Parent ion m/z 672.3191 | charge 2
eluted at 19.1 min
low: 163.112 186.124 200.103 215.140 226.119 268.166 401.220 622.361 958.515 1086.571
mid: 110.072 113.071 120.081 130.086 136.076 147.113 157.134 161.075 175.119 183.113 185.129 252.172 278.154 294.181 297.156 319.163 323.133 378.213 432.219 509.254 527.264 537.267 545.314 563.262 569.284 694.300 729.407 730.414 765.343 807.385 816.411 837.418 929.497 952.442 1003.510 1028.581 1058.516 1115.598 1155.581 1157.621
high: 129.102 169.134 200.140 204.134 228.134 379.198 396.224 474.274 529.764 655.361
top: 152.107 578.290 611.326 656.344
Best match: GMPPK[Crotonyl]LMSDDGK
ID confidence: 0.99
Modified residues: crotonylation on K5
Calculated mass: 1342.6261 Da
Precursor mass error: -1.8 ppm
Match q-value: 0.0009
From protein: tRNA-cytidine(32) 2-sulfurtransferase (ttcA, Q8X8Q5)
Location: 170-181
Observed mass: 1342.624 Da
Labelled peaks: y1-H2O 129.102, y1-NH3 130.086, y1 147.113, a2 161.075, y2-H2O 186.124, y2 204.134, y3 319.163, y9++ 529.764, y10-H2O++ 569.284, y10++ 578.290, y7 765.343, y9 1058.516, y10 1155.581

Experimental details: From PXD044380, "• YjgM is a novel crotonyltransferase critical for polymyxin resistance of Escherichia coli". Organism of origin: Escherichia coli. Experimental condition: material: whole-cell protein; genotype: wild type; extract: crotonyl-lysine peptide enrichment. Proteins were cut into peptides with trypsin. The mass spectrometer used was Q Exactive, with HCD as the fragmentation method.